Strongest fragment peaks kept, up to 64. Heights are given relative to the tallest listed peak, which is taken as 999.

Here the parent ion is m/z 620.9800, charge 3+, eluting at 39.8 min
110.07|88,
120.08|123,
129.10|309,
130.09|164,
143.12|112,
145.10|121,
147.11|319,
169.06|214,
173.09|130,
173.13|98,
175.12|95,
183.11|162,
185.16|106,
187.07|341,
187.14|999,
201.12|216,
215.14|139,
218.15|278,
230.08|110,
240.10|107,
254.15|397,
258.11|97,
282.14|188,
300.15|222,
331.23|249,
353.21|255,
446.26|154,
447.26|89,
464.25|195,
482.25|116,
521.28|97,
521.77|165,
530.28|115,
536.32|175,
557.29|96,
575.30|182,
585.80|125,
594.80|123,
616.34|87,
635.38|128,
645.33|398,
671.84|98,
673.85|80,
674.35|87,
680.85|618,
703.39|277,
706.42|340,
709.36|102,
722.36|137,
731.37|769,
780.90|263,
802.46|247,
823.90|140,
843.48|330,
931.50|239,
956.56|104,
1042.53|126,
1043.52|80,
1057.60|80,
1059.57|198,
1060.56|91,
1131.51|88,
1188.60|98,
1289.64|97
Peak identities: 147.11: y_1 +K | 218.15: y_2 +A | 331.23: y_3 +I | 446.26: y_4 +D | 575.30: y_5 +E | 703.39: y_6 +K | 802.46: y_7 +V | 931.50: y_8 +E | 1059.57: y_9 +Q | 530.28: y_9^2+ | 1188.60: y_10 +E | 594.80: y_10^2+ | 1289.64: y_11 +T | 645.33: y_11^2+ | 680.85: y_12^2+ +A | 731.37: y_13^2+ +T | 780.90: y_14^2+ +V | 187.07: b_2 +EG | 300.15: b_3 +I | 129.10: y_1-H2O | 130.09: y_1-NH3 | 201.12: y_2-NH3 | 557.29: y_5-H2O | 1042.53: y_9-NH3 | 521.28: y_9-H2O^2+ | 521.77: y_9-NH3^2+ | 585.80: y_10-H2O^2+ | 671.84: y_12-H2O^2+ | 722.36: y_13-H2O^2+ | 169.06: b_2-H2O | 282.14: b_3-H2O | 482.25: b_5-H2O | 145.10: internal-TA-CO | 173.09: internal-TA | 240.10: internal-EQ-H2O | 258.11: internal-EQ
Putative peptide: EGIVTATEQEVKEDIAK picked at isotope +1 (prob. 0.90)
Elemental formula: C79H134N20O31; Theoretical neutral mass: 1858.9524 Da; Share of listed intensity explained: 61%; Backbone bonds with an ion: 15 of 16; Species: Homo sapiens; Measured neutral mass: 1859.918 Da (M+1 peak)

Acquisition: The biological source of the sample is Homo sapiens. Digestion was done with trypsin. Tandem mass spectra were obtained by HCD.